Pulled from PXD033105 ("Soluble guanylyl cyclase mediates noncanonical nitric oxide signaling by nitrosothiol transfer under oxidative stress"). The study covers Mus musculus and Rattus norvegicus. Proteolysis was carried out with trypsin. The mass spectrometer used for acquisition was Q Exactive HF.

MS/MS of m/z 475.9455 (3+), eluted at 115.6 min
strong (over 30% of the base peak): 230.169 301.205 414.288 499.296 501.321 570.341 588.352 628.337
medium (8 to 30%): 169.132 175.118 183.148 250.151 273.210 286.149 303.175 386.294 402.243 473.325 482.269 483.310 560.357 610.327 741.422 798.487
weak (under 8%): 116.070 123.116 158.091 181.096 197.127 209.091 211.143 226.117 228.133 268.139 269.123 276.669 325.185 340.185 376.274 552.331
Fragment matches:
175.12: y1 +R
303.18: y2 +Q
402.24: y3 +V
499.30: y4 +P
250.15: y4^2+
628.34: y5 +E
741.42: y6 +I
301.21: b1 +(tmt)-A
414.29: b2 +L
501.32: b3 +S
588.35: b4 +S
798.49: b6 +PI
158.09: y1-NH3
286.15: y2-NH3
482.27: y4-NH3
610.33: y5-H2O
483.31: b3-H2O
570.34: b4-H2O
273.21: a1
386.29: a2
473.33: a3
560.36: a4
169.13: internal PV-CO
183.15: internal PI-CO
197.13: internal PV
211.14: internal PI
228.13: internal VQ
325.19: internal PVQ
340.19: internal PIE
230.17: tag ion
What it could be:
#1 (tmt)-ALSSPIEPVQR, 99%
Modified residues: a TMT 6/10/11-plex tag on the N-terminus; Formula: C60[13C]4H109N16[15N]O19; Calculated mass: 1424.8190 Da; Precursor mass error: -3.0 ppm; Matched intensity: 93%; Bond coverage: 10 of 10; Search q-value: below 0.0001; From protein: Proteasome subunit beta type-10 (Psmb10, Q4KM35); Residues the ladder does not order: none